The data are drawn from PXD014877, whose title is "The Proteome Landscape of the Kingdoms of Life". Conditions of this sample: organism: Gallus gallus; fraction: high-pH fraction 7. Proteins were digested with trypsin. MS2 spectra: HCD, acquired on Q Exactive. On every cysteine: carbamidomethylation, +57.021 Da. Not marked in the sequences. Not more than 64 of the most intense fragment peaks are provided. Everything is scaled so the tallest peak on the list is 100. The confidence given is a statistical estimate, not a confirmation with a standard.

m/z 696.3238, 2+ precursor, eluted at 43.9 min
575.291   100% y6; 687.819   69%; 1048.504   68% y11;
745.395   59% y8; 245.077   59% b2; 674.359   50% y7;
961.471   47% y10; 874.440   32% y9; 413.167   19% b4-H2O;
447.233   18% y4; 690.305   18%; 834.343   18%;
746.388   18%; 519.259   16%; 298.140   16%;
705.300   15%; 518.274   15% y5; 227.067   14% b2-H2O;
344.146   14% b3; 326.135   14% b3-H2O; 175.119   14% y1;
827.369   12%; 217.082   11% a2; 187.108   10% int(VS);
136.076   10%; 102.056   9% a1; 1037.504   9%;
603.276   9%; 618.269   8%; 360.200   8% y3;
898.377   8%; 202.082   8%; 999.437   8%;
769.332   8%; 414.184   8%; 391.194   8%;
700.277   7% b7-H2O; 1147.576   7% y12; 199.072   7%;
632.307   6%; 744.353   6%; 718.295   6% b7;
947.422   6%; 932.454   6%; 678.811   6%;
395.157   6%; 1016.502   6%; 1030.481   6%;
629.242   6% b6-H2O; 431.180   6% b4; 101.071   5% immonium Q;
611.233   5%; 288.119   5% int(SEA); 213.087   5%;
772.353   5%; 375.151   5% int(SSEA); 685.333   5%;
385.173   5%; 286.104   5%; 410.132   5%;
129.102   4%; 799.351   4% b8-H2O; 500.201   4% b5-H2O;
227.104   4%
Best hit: EDVSSEAVGASGQR 0.99
Modifications: none
Precursor mass error: +0.4 ppm
Explained intensity: 63%
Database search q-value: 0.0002
Source protein: E3 ubiquitin-protein ligase TRIM33 (TRIM33, F1P5H8)
Residues: 235-248
Stretches of unproven order: E1-D2, G12-Q13